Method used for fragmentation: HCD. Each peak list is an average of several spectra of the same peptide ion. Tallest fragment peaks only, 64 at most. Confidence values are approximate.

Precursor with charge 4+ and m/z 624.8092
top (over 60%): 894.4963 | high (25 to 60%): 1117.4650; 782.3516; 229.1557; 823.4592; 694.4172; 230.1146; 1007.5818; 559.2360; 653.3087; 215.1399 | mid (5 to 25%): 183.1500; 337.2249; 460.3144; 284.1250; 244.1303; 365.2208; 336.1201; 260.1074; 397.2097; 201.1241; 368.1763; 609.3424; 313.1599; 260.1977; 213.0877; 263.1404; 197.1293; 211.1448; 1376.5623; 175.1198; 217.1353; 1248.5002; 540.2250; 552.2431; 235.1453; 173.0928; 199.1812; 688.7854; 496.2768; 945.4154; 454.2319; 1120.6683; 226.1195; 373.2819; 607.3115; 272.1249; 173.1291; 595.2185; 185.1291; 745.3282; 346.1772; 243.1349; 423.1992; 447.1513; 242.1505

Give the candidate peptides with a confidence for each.
1) MVHN(deam)GIEYGDMQLIAEAYSLLK (confidence 99%)

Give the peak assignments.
{"260.1977": "y2", "373.2819": "y3", "460.3144": "y4", "694.4172": "y6", "823.4592": "y7", "894.4963": "y8", "1007.5818": "y9", "1120.6683": "y10", "368.1763": "b3", "540.2250": "b5", "653.3087": "b6", "782.3516": "b7", "945.4154": "b8", "1117.4650": "b10", "559.2360": "b10(2+)", "1248.5002": "b11", "1376.5623": "b12", "688.7854": "b12(2+)", "745.3282": "b13(2+)", "173.1291": "int. SL-28", "185.1291": "int. IA", "201.1241": "int. SL", "215.1399": "int. IE-28", "242.1505": "int. QL", "243.1349": "int. IE", "260.1074": "int. MQ", "272.1249": "int. AEA", "336.1201": "int. YGD", "423.1992": "int. HN(deam)GI"}